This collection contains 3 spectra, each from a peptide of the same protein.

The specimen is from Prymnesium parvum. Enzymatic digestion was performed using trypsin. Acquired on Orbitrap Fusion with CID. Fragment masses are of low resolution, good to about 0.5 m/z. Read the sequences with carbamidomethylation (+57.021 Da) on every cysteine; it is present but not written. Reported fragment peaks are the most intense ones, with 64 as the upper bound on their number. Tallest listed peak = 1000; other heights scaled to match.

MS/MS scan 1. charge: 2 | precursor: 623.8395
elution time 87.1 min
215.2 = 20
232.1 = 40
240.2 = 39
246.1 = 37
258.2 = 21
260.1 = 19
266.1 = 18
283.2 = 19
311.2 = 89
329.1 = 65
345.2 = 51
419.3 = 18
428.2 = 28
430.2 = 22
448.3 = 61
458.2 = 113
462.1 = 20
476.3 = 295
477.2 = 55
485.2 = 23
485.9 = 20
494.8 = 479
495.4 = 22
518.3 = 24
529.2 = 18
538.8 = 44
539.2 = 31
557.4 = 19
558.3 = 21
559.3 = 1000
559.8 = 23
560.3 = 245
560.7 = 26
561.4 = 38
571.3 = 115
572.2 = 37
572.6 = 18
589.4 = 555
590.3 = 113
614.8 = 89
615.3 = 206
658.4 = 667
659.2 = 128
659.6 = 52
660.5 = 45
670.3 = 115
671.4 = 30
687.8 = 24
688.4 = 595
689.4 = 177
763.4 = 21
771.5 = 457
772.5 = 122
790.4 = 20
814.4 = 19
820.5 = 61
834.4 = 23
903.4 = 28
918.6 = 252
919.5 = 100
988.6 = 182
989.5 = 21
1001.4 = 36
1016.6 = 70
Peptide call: GLSAFIVPTDAR (confidence 99%)
Ions assigned:
215.2 = 20 (?)
232.1 = 40 (?)
240.2 = 39 (b(3)-H2O)
246.1 = 37 (y(2))
258.2 = 21 (b(3))
260.1 = 19 (?)
266.1 = 18 (?)
283.2 = 19 (?)
311.2 = 89 (b(4)-H2O)
329.1 = 65 (b(4))
345.2 = 51 (?)
419.3 = 18 (?)
428.2 = 28 (?)
430.2 = 22 (?)
448.3 = 61 (a(5))
458.2 = 113 (b(5)-H2O)
462.1 = 20 (?)
476.3 = 295 (b(5))
477.2 = 55 (b(5) 13C)
485.2 = 23 (?)
485.9 = 20 (?)
494.8 = 479 (?)
495.4 = 22 (y(9)^2+)
518.3 = 24 (?)
529.2 = 18 (?)
538.8 = 44 (?)
539.2 = 31 (?)
557.4 = 19 (?)
558.3 = 21 (?)
559.3 = 1000 (y(5))
559.8 = 23 (?)
560.3 = 245 (?)
560.7 = 26 (?)
561.4 = 38 (?)
571.3 = 115 (b(6)-H2O)
572.2 = 37 (b(6)-H2O 13C)
572.6 = 18 (?)
589.4 = 555 (b(6))
590.3 = 113 (b(6) 13C)
614.8 = 89 (parent-H2O^2+)
615.3 = 206 (?)
658.4 = 667 (y(6))
659.2 = 128 (y(6) 13C)
659.6 = 52 (?)
660.5 = 45 (?)
670.3 = 115 (b(7)-H2O)
671.4 = 30 (b(7)-H2O 13C)
687.8 = 24 (?)
688.4 = 595 (b(7))
689.4 = 177 (b(7) 13C)
763.4 = 21 (?)
771.5 = 457 (y(7))
772.5 = 122 (y(7) 13C)
790.4 = 20 (?)
814.4 = 19 (?)
820.5 = 61 (?)
834.4 = 23 (?)
903.4 = 28 (?)
918.6 = 252 (y(8))
919.5 = 100 (y(8) 13C)
988.6 = 182 (?)
989.5 = 21 (?)
1001.4 = 36 (b(10))
1016.6 = 70 (?)

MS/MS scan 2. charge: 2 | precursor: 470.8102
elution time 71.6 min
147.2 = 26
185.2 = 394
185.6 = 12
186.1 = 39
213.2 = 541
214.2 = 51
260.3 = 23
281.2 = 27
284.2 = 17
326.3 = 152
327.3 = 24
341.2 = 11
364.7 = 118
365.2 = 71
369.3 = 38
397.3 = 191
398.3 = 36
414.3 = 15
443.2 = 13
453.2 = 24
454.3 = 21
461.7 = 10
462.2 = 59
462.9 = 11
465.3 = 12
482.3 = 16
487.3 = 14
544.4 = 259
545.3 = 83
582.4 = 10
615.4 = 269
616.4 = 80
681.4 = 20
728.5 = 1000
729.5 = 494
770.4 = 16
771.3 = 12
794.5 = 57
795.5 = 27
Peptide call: LVIAGQVLK (confidence 99%)
Ions assigned:
147.2 = 26 (y(1))
185.2 = 394 (a(2))
185.6 = 12 (?)
186.1 = 39 (?)
213.2 = 541 (b(2))
214.2 = 51 (?)
260.3 = 23 (y(2))
281.2 = 27 (?)
284.2 = 17 (?)
326.3 = 152 (b(3))
327.3 = 24 (?)
341.2 = 11 (?)
364.7 = 118 (y(7)^2+)
365.2 = 71 (?)
369.3 = 38 (a(4))
397.3 = 191 (b(4))
398.3 = 36 (b(4) 13C)
414.3 = 15 (?)
443.2 = 13 (?)
453.2 = 24 (?)
454.3 = 21 (b(5))
461.7 = 10 (?)
462.2 = 59 (?)
462.9 = 11 (?)
465.3 = 12 (?)
482.3 = 16 (?)
487.3 = 14 (?)
544.4 = 259 (y(5))
545.3 = 83 (y(5) 13C)
582.4 = 10 (b(6))
615.4 = 269 (y(6))
616.4 = 80 (y(6) 13C)
681.4 = 20 (b(7))
728.5 = 1000 (y(7))
729.5 = 494 (y(7) 13C)
770.4 = 16 (?)
771.3 = 12 (?)
794.5 = 57 (b(8))
795.5 = 27 (b(8) 13C)

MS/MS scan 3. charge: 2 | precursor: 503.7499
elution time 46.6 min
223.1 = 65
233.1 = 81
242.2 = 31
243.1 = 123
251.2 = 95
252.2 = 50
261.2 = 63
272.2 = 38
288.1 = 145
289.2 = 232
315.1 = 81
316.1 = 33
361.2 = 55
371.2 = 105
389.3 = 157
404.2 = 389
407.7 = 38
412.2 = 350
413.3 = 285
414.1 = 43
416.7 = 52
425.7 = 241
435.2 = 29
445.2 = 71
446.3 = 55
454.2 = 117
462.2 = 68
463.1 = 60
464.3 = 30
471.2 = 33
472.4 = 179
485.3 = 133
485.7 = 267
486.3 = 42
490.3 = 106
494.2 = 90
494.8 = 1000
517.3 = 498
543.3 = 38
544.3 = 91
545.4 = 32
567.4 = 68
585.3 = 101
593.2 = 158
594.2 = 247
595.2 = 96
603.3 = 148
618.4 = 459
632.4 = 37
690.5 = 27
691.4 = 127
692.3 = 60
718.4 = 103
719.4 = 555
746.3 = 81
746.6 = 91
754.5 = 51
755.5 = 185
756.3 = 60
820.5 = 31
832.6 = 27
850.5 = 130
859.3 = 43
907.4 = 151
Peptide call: VGMTTLDGGR (confidence 99%)
Ions assigned:
223.1 = 65 (?)
233.1 = 81 (?)
242.2 = 31 (?)
243.1 = 123 (?)
251.2 = 95 (?)
252.2 = 50 (?)
261.2 = 63 (?)
272.2 = 38 (y(3)-NH3)
288.1 = 145 (b(3))
289.2 = 232 (y(3))
315.1 = 81 (?)
316.1 = 33 (?)
361.2 = 55 (a(4))
371.2 = 105 (b(4)-H2O)
389.3 = 157 (b(4))
404.2 = 389 (y(4))
407.7 = 38 (?)
412.2 = 350 (?)
413.3 = 285 (?)
414.1 = 43 (?)
416.7 = 52 (?)
425.7 = 241 (y(8)^2+)
435.2 = 29 (?)
445.2 = 71 (?)
446.3 = 55 (?)
454.2 = 117 (y(9)^2+)
462.2 = 68 (?)
463.1 = 60 (?)
464.3 = 30 (?)
471.2 = 33 (?)
472.4 = 179 (?)
485.3 = 133 (?)
485.7 = 267 (?)
486.3 = 42 (?)
490.3 = 106 (b(5))
494.2 = 90 (?)
494.8 = 1000 (parent-H2O^2+)
517.3 = 498 (y(5))
543.3 = 38 (?)
544.3 = 91 (?)
545.4 = 32 (?)
567.4 = 68 (?)
585.3 = 101 (b(6)-H2O)
593.2 = 158 (?)
594.2 = 247 (?)
595.2 = 96 (?)
603.3 = 148 (b(6))
618.4 = 459 (y(6))
632.4 = 37 (?)
690.5 = 27 (?)
691.4 = 127 (?)
692.3 = 60 (?)
718.4 = 103 (b(7))
719.4 = 555 (y(7))
746.3 = 81 (?)
746.6 = 91 (?)
754.5 = 51 (?)
755.5 = 185 (?)
756.3 = 60 (?)
820.5 = 31 (?)
832.6 = 27 (?)
850.5 = 130 (y(8))
859.3 = 43 (?)
907.4 = 151 (y(9))

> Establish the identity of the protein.
Short-chain specific acyl-CoA dehydrogenase, mitochondrial (AB1Y20_011626, A0AB34IKB8).

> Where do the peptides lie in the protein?
GLSAFIVPTDAR (208-219), VGMTTLDGGR (262-271), LVIAGQVLK (399-407).

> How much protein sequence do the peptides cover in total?
The peptides cover 31 of the 411 residues, i.e. 8%.